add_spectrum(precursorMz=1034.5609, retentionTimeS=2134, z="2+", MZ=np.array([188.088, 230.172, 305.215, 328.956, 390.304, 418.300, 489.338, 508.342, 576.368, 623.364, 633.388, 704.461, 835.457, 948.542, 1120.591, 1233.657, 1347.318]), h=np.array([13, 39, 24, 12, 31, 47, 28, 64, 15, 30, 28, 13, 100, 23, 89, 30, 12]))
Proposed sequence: (+304.21)-LASGVEGSDIPDDGK(+304.21) - confident, 99%
PTMs: a TMTpro tag on the N-terminus and a TMTpro tag on K15
Chemical formula: C76[13C]14H148N18[15N]4O32
Monoisotopic mass: 2067.0981 Da
Share of listed intensity explained: 85%
Order taken from the database: V5-D9, P11-D12, G14-K15
Annotated peaks: 835.457 [y5] | 1120.591 [b9] | 508.342 [y2] | 418.300 [b1] | 390.304 [a1] | 1233.657 [b10] | 623.364 [y3] | 489.338 [b2] | 633.388 [b4] | 305.215 [cleaved tag] | 948.542 [y6] | 576.368 [b3]

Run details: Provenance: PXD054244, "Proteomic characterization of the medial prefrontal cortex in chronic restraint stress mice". Derived from Mus musculus. Recorded for this sample: material: medial prefrontal cortex. Protease used: trypsin. Data were collected on Orbitrap Fusion Lumos.